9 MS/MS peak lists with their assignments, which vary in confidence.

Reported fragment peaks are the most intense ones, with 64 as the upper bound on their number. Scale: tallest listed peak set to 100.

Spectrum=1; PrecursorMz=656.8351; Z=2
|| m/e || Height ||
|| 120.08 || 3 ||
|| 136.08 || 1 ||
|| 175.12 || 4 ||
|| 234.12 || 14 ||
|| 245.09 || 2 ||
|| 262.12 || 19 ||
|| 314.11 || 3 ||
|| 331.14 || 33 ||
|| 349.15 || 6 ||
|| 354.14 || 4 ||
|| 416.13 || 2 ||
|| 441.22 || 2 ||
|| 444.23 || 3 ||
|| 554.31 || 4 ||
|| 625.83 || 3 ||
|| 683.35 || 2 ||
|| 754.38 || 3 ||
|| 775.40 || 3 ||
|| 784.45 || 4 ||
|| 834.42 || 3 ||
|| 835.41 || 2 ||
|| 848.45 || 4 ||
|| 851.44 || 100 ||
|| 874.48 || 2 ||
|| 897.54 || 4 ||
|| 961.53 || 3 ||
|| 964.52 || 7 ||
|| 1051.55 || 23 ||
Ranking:
* NFSIPAELHER 99%
Mods: none | Elemental formula: C58H89N17O18 | Matched intensity: 86% | Backbone bonds with an ion: 8 of 10 | Organism: Trichoplusia ni | Measured neutral mass: 1311.656 Da | Peptide ends: one end was not made by the enzyme
Peak assignments: y1 175.12, y3 441.22, y4 554.31, y5 683.35, y6 754.38, y7 851.44, y8 964.52, y9 1051.55, b2 262.12, b3 349.15, y7-17 834.42, b2-17 245.09, b3-18 331.14, b4-18 444.23, a2 234.12, imm(F) 120.08

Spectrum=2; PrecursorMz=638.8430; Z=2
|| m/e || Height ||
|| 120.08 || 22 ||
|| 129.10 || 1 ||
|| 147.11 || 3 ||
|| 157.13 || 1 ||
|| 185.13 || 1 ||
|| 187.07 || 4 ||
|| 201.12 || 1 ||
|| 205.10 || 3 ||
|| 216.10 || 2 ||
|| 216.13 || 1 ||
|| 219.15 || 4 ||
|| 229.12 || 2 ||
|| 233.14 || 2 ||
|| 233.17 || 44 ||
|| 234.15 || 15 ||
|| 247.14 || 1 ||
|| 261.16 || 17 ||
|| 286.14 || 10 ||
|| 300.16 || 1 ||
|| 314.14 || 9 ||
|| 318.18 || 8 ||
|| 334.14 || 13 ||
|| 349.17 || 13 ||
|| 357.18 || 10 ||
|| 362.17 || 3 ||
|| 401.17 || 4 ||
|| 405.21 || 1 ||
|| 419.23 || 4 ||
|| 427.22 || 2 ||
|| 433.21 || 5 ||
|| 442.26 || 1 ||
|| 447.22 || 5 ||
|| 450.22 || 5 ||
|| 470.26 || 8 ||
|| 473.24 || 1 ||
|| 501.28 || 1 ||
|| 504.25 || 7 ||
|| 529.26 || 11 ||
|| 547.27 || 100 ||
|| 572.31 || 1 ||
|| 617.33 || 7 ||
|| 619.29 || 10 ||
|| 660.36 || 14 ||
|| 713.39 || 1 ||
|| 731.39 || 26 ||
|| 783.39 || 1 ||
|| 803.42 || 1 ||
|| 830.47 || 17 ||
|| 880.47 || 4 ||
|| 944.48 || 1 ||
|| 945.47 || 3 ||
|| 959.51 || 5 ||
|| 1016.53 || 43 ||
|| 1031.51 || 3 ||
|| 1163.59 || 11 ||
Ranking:
* IFGEVAIPTN[+0.9840]SK 99%
Mods: deamidation on N10 | Elemental formula: C58H93N13O19 | Matched intensity: 89% | Backbone bonds with an ion: 11 of 11 | Measured neutral mass: 1275.671 Da
Peak assignments: y1 147.11, y2 234.15, y3 349.17, y4 450.22, y5 547.27, y6 660.36, y7 731.39, y8 830.47, y9 959.51, y10 1016.53, y11 1163.59, b2 261.16, b3 318.18, b4 447.22, b6 617.33, y1-18 129.10, y2-18 216.13, y5-18 529.26, y7-18 713.39, a2 233.17, a4 419.23, int AI-28 157.13, int AI 185.13, int GE 187.07, int EV-28 201.12, int FG 205.10, int EV 229.12, int GEV 286.14, int EVA 300.16, int PTN[+0.9840] 314.14, int FGE 334.14, int GEVA 357.18, int PTN[+0.9840]S 401.17, int IPTN[+0.9840] 427.22, int FGEV 433.21, imm(F) 120.08

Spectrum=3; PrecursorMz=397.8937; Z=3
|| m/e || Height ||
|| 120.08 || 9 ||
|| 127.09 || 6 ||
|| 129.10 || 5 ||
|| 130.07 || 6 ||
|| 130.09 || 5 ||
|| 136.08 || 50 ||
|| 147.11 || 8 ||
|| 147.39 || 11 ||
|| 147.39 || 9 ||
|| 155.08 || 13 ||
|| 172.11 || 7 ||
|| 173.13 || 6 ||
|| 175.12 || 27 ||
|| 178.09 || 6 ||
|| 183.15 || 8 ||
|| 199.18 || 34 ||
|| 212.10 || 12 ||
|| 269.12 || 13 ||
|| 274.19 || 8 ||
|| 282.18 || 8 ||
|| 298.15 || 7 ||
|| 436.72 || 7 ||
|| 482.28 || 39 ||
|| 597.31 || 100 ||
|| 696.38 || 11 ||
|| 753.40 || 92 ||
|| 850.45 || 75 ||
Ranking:
* ILGGPGVDAHVR selected as M+1 99%
Mods: none | Elemental formula: C52H87N17O15 | Matched intensity: 74% | Backbone bonds with an ion: 7 of 11 | Organism: Trichoplusia ni | Measured neutral mass: 1190.659 Da (M+1 peak)
Peak assignments: y1 175.12, y2 274.19, y4 482.28, y5 597.31, y6 696.38, y7 753.40, y8 850.45, a2 199.18, int GP-28 127.09, int GP 155.08, int GGP 212.10, int GGPG 269.12

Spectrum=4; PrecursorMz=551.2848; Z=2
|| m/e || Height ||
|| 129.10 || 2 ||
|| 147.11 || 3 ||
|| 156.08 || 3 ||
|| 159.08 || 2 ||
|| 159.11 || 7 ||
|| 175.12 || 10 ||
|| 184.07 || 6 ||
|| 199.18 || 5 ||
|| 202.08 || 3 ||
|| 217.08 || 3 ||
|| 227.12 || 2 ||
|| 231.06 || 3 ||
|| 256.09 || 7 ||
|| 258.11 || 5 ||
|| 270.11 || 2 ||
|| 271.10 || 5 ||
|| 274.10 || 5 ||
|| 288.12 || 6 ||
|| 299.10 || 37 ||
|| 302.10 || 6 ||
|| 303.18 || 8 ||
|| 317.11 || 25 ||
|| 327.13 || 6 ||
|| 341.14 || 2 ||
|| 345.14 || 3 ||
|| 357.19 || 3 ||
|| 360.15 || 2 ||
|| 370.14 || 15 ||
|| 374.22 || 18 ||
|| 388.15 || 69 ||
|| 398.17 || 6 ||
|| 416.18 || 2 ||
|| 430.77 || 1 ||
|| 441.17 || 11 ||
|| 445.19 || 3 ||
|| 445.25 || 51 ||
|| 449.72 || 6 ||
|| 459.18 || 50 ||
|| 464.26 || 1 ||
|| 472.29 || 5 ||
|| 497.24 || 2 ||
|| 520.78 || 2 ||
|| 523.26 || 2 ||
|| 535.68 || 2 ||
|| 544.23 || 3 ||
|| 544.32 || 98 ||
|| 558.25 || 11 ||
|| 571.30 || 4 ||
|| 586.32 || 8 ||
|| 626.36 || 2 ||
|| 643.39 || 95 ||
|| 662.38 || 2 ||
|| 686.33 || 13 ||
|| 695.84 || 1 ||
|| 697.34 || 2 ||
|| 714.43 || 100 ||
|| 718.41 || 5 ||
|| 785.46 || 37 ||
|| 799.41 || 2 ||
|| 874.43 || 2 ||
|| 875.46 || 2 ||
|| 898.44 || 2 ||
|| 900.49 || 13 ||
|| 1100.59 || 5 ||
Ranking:
* [+43.0058]-GTDAAVVAAQR 85%
Mods: carbamylation on the N-terminus | Elemental formula: C44H76N16O17 | Matched intensity: 83% | Backbone bonds with an ion: 9 of 10 | Measured neutral mass: 1100.555 Da
Peak assignments: y1 175.12, y2 303.18, y3 374.22, y4 445.25, y5 544.32, y6 643.39, y7 714.43, y8 785.46, y9 900.49, b2 202.08, b3 317.11, b4 388.15, b5 459.18, b6 558.25, y3-17 357.19, y6-17 626.36, b2-18 184.07, b3-18 299.10, b4-18 370.14, b5-18 441.17, a4 360.15, int TD 217.08, int DAA 258.11, int TDA-18 270.11, int TDA 288.12

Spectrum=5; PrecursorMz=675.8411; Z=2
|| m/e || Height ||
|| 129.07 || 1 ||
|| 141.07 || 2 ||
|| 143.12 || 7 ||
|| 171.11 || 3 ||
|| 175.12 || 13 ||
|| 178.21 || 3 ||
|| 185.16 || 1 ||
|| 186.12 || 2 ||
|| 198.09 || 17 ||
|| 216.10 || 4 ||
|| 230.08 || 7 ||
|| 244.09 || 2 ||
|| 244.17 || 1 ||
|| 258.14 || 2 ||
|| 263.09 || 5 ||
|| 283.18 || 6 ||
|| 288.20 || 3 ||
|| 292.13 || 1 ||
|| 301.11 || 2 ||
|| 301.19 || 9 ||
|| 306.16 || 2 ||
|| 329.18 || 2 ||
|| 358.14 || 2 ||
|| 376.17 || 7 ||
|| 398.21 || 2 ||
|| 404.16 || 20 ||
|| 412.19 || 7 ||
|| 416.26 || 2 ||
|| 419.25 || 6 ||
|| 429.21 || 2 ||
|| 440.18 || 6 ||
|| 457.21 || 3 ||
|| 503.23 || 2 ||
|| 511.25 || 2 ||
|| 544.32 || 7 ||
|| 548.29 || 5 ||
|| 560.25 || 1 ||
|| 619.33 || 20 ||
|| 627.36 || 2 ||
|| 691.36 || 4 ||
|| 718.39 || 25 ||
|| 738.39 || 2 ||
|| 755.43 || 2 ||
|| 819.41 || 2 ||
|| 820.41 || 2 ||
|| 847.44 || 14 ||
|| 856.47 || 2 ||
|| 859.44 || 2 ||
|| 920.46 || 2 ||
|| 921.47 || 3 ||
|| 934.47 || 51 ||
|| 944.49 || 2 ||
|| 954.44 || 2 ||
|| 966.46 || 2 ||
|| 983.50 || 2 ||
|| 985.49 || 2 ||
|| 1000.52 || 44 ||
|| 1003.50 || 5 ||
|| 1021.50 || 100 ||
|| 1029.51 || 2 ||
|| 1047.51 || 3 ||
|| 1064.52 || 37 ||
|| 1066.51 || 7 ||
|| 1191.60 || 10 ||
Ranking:
* GTGLSSEVAELMR selected as M+1 99%
Mods: none | Elemental formula: C55H96N16O21S | Matched intensity: 57% | Backbone bonds with an ion: 11 of 12 | Measured neutral mass: 1349.668 Da (M+1 peak)
Peak assignments: y1 175.12, y2 306.16, y3 419.25, y4 548.29, y5 619.33, y6 718.39, y7 847.44, y8 934.47, y9 1021.50, y9^2 511.25, y11 1191.60, b3 216.10, b4 329.18, b2-18 141.07, b3-18 198.09, b5-18 398.21, a4 301.19, int GL-28 143.12, int GL 171.11, int GLS 258.14

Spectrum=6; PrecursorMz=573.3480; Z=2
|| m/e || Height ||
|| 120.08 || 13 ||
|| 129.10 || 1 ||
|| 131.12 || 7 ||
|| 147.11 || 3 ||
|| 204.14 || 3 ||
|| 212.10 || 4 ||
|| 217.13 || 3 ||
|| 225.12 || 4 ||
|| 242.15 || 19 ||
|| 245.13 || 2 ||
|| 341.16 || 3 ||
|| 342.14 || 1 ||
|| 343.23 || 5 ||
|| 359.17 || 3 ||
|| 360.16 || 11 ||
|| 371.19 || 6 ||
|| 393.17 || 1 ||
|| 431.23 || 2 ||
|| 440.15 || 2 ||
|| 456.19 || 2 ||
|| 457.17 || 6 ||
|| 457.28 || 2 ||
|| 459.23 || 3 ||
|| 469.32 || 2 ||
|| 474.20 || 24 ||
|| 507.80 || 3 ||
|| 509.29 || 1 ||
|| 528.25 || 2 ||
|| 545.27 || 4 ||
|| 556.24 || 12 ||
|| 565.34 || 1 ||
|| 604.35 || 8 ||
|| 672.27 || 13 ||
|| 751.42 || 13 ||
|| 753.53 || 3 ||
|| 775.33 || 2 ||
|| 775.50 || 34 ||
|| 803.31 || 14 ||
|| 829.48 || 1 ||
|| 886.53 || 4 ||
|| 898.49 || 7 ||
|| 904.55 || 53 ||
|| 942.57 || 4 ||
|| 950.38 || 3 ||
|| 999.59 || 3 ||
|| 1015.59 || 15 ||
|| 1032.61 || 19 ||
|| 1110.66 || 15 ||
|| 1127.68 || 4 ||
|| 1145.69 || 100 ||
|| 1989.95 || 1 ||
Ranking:
* LQEPILLLGK with a sodium ion in place of a proton (+21.982 Da) (unlocalised) 90%
Measured neutral mass: 1144.681 Da
Peak assignments: y1 147.11, y2 204.14, y7 753.53, y8 904.55, y9 1032.61, b2 242.15, b3 393.17, b7 829.48, b8 942.57, b9 999.59, y1-18 129.10, y8-18 886.53, y9-17 1015.59, y9-18^2 507.80, b2-17 225.12, prec 1145.69

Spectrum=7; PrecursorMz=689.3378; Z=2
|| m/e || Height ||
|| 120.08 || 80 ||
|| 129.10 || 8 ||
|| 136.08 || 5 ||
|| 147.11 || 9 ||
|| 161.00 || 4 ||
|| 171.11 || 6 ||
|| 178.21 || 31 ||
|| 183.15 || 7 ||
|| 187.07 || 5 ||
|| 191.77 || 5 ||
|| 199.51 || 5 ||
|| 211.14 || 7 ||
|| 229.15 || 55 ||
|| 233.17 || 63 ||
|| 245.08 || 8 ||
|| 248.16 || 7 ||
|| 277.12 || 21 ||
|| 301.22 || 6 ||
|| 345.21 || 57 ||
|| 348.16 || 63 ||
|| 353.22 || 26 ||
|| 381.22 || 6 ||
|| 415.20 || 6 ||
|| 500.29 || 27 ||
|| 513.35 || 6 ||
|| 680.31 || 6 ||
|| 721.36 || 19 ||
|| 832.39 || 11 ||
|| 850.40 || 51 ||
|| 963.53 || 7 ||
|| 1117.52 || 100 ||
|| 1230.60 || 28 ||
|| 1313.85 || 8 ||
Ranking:
* FLN[-17.0265]GIENFDPTK 70%
Measured neutral mass: 1376.661 Da
Peak assignments: y1 147.11, y2 248.16, y3 345.21, y6 721.36, y7 850.40, y10 1117.52, y11 1230.60, b4 415.20, y1-18 129.10, y7-18 832.39, a2 233.17, int GI 171.11, imm(F) 120.08

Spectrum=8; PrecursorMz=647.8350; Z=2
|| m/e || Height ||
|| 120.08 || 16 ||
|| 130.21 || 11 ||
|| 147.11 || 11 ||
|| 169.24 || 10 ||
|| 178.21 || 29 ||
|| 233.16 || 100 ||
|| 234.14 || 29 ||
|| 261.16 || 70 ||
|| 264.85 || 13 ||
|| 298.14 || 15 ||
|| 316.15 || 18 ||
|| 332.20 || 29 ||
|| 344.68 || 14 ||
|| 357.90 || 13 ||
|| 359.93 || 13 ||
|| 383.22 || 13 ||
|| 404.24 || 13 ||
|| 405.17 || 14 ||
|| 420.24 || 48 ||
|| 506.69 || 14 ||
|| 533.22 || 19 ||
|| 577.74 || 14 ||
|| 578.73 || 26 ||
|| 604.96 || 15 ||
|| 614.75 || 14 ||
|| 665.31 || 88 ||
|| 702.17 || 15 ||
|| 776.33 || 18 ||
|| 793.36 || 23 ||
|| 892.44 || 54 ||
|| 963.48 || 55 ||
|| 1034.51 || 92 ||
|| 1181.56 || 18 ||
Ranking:
* IFAAVQSNN[+0.9840]TTK 50%
* IFAAVQSN[+0.9840]NTTK 45%
Localization is not certain.
Organism: Trichoplusia ni | Measured neutral mass: 1293.655 Da
Peak assignments under the best match: y1 147.11, y6 665.31, y8 892.44, y9 963.48, y10 1034.51, b2 261.16, b3 332.20, a2 233.16, imm(F) 120.08

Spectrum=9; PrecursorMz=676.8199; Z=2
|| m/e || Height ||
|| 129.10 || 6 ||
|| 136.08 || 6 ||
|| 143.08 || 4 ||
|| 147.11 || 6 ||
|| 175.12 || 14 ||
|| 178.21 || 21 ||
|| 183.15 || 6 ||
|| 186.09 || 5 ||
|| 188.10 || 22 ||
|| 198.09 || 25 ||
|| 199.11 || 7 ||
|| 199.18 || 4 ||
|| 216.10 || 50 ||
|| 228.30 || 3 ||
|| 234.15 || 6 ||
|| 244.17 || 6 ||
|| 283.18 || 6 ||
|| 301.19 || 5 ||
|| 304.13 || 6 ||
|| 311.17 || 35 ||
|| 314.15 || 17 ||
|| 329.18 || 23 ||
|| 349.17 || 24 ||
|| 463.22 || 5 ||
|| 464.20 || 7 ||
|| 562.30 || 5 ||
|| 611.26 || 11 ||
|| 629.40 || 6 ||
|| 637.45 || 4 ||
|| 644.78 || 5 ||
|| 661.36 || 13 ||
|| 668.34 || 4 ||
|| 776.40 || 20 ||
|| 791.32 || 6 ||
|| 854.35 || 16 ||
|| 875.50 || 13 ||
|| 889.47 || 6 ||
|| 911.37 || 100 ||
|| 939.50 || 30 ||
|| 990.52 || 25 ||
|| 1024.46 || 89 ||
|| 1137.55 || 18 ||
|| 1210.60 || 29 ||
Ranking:
* NTILGGGEFDN[+0.9840]SK 99%
Mods: deamidation on N11 | Elemental formula: C57H89N15O23 | Matched intensity: 62% | Backbone bonds with an ion: 9 of 12 | Organism: Trichoplusia ni | Measured neutral mass: 1351.625 Da
Peak assignments: y1 147.11, y2 234.15, y3 349.17, y4 464.20, y5 611.26, y8 854.35, y9 911.37, y10 1024.46, y11 1137.55, b2 216.10, b3 329.18, y1-18 129.10, b2-18 198.09, b3-18 311.17, a2 188.10, a3 301.19

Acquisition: Species in the dataset: Spodoptera frugiperda and Trichoplusia ni. The sample was digested using trypsin. The peak lists were processed by MaxQuant, which moves fragments of known charge to their 1+ m/z.